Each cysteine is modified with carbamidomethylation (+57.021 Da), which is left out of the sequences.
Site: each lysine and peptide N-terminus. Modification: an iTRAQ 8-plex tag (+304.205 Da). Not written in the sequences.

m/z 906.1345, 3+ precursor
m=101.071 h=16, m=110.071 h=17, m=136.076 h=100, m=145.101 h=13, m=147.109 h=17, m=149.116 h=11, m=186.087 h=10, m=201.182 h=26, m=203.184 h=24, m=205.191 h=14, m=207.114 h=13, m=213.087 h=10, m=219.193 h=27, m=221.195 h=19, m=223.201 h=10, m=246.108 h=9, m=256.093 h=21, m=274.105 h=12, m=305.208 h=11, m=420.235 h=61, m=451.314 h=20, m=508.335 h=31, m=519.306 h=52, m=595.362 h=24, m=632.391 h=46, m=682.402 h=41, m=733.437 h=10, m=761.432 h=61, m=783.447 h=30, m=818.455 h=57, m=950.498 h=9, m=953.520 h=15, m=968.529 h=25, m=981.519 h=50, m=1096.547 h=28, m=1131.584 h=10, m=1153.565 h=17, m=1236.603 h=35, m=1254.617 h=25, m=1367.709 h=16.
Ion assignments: 136.08 imm(Y); 420.24 b1; 761.43 b4; 818.46 b5; 519.31 b2; 981.52 b6; 632.39 b3; 682.40 y4; 1236.60 b9-H2O; 508.34 y2; 783.45 y5; 1096.55 b7; 1254.62 b9; 968.53 y7; 595.36 y3; 256.09 internal N(deam)GT-H2O; 451.31 y1; 1153.57 b8; 101.07 imm(Q); 1367.71 b10; 953.52 a6; 274.11 internal N(deam)GT; 186.09 internal GQ; 1131.58 y8; 733.44 a4
Rank 1: DVLEGYN(deam)GTIFAYGQTSSGK (99%)
Molecular formula: C107[13C]14H186N28[15N]2O40
Calculated monoisotopic mass: 2715.3853 Da
Mass error: -1.3 ppm
Bonds covered: 17 of 19
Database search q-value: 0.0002
Residues whose order the peaks leave open: F11-A12, G14-Q15

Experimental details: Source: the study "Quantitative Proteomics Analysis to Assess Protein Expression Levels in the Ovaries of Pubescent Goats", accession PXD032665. Sample species: Capra hircus. The peptides result from digestion with trypsin. Measurements were performed with Q Exactive HF as the instrument.